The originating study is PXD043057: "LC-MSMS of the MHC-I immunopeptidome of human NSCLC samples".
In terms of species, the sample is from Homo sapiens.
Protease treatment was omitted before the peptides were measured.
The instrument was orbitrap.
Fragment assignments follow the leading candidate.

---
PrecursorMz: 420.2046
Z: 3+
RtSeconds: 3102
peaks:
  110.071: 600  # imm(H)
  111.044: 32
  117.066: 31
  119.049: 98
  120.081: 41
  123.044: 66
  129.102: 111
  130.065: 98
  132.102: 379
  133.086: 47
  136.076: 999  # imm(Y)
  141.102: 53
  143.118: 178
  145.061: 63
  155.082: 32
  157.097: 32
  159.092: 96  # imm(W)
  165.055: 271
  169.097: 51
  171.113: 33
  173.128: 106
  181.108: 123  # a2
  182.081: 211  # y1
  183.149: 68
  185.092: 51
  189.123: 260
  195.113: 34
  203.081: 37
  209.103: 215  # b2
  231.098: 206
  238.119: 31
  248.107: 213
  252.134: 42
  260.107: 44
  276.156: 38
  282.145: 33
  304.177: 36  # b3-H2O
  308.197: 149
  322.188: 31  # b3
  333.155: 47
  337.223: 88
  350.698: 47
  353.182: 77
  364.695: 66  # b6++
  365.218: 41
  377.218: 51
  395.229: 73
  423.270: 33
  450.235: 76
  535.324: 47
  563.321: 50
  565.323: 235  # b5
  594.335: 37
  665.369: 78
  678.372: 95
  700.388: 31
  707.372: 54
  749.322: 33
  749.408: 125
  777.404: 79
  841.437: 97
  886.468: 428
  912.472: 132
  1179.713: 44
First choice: HAISRYWYY - confident
Molecular formula: C62H79N15O14
Organism: Homo sapiens
Precursor neutral mass: 1257.592 Da